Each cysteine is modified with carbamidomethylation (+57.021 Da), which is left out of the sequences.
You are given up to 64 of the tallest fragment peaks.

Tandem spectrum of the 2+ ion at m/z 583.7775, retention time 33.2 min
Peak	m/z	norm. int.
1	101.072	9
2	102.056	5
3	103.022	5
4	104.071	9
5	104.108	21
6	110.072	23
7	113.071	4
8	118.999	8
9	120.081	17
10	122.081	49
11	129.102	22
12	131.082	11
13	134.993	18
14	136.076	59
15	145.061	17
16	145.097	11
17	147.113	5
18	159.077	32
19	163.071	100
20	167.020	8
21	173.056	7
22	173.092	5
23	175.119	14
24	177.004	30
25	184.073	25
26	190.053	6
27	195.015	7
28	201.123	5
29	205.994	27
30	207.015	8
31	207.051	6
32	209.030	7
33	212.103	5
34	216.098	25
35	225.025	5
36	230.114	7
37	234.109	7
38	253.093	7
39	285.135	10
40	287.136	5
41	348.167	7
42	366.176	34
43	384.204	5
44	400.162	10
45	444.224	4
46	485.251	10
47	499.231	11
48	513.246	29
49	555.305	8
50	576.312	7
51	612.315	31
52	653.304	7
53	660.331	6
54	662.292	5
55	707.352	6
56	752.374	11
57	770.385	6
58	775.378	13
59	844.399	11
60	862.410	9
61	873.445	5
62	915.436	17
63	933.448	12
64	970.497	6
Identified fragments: 163.071 y2; 234.109 y3; 366.176 b3; 513.246 b4; 612.315 b5; 775.378 b6; 862.410 b7; 933.448 b8; 145.061 y2-H2O; 216.098 y3-H2O; 287.136 y4-H2O; 348.167 b3-H2O; 844.399 b7-H2O; 915.436 b8-H2O; 201.123 a2; 485.251 a4; 131.082 int SA-CO; 159.077 int SA; 212.103 int SAA-H2O; 230.114 int SAA; 253.093 int DH; 285.135 int HF; 384.204 int HFV; 400.162 int DHF; 499.231 int DHFV; 110.072 immonium H; 120.081 immonium F; 136.076 immonium Y
Rank 1: IDHFVYSAASG
Confidence: very strong
Formula: C53H75N13O17
Precursor mass error: +0.1 ppm
Intensity explained: 57%
Measured neutral mass: 1165.540 Da
Peptide ends: one end was not made by the enzyme
Residues the ladder does not order: I1-H3, S10-G11

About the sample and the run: Species sampled: Macrostomum lignano. The protein sample was treated with trypsin for digestion. Instrument: Q Exactive, HCD.